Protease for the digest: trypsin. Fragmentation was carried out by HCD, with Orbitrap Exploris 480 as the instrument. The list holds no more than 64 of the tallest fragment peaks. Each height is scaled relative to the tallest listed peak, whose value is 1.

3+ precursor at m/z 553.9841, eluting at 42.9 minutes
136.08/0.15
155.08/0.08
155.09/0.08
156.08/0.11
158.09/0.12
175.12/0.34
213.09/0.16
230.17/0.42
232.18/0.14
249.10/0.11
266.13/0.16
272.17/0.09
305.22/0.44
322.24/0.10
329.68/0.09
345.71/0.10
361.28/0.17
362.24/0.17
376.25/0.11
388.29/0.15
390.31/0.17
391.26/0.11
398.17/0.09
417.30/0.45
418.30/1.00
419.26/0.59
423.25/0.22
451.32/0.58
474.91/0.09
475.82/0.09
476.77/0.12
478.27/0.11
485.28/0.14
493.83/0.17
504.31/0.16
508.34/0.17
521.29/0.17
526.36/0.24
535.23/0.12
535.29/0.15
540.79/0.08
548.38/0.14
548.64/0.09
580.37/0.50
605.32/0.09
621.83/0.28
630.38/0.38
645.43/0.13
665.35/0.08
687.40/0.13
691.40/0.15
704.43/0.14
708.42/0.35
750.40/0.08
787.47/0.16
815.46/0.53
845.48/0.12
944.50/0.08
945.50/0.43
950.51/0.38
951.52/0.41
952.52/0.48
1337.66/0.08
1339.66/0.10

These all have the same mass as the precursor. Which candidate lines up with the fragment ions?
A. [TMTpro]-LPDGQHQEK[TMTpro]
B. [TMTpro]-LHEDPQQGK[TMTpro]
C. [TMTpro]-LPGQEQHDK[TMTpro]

Final answer: A, [TMTpro]-LPDGQHQEK[TMTpro].

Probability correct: 0.99
Labelled peaks: intact tag = 305.22; y3-18^2 = 345.71; a1 = 390.31; internal PDGQ = 398.17; b1 = 418.30; y4^2 = 423.25; y1 = 451.32; b6^2 = 476.77; y5-18^2 = 478.27; internal PDGQH = 535.23; b7^2 = 540.79; y2 = 580.37; b8^2 = 605.32; y8^2 = 621.83; b3 = 630.38; b4 = 687.40; y3-17 = 691.40; y3 = 708.42; a5 = 787.47; b5 = 815.46; y4 = 845.48; b6 = 952.52